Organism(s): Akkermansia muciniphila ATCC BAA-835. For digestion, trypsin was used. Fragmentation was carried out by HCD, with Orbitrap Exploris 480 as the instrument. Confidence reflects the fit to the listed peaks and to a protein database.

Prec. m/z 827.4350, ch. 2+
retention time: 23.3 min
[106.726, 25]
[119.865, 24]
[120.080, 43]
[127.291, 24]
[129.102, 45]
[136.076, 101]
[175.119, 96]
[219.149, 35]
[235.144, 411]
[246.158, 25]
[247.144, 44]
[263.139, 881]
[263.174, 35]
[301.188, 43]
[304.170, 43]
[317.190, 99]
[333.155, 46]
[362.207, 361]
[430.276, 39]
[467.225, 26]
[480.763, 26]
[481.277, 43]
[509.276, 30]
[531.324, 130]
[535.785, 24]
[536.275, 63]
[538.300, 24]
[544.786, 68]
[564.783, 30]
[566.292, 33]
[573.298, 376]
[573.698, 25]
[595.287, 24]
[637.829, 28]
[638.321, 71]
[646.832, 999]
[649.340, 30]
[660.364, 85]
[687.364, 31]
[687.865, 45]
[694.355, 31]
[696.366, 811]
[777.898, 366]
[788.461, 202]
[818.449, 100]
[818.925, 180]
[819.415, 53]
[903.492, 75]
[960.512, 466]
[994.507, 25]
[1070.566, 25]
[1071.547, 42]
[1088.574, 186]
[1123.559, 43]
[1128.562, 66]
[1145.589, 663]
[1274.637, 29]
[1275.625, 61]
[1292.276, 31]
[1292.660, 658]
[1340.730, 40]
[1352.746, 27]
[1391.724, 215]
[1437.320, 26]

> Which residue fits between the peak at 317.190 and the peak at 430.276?
The gap amounts to 113.086; the matching residue is leucine or isoleucine (L/I) at residue mass 113.084.

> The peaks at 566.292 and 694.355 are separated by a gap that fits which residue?
The difference is 128.063, which corresponds to glutamine (Q), residue mass 128.059.

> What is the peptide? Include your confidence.
1. VYVFGQGDKETLAAR | 99%

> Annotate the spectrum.
120.080 (imm(F)), 136.076 (imm(Y)), 175.119 (y1), 219.149 (VF-CO internal), 235.144 (a2), 246.158 (y2), 247.144 (VF internal), 263.139 (b2), 317.190 (y3), 333.155 (FGQ internal), 362.207 (b3), 430.276 (y4), 467.225 (YVFG internal), 480.763 (y9^2), 481.277 (a4), 509.276 (b4), 531.324 (y5), 535.785 (y10-H2O^2), 536.275 (y10-NH3^2), 538.300 (a5), 544.786 (y10^2), 564.783 (y11-NH3^2), 566.292 (b5), 573.298 (y11^2), 637.829 (y12-H2O^2), 638.321 (y12-NH3^2), 646.832 (y12^2), 660.364 (y6), 687.364 (y13-H2O^2), 687.865 (y13-H2O^2 iso1), 694.355 (b6), 696.366 (y13^2), 777.898 (y14^2), 788.461 (y7), 818.925 (prec-NH3^2), 903.492 (y8), 960.512 (y9), 994.507 (b9), 1070.566 (y10-H2O), 1071.547 (y10-NH3), 1088.574 (y10), 1128.562 (y11-NH3), 1145.589 (y11), 1274.637 (y12-H2O), 1275.625 (y12-NH3), 1292.660 (y12), 1391.724 (y13)

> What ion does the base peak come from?
m/z 646.832, ion y12^2, the last 12 residues (FGQGDKETLAAR), charge 2+.

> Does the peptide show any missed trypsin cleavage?
1 missed: after K9.

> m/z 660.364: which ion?
That's y6 at m/z 660.364, in other words the last 6 residues (ETLAAR), charge 1+.

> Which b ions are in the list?
b2, b3, b4, b5, b6 and b9.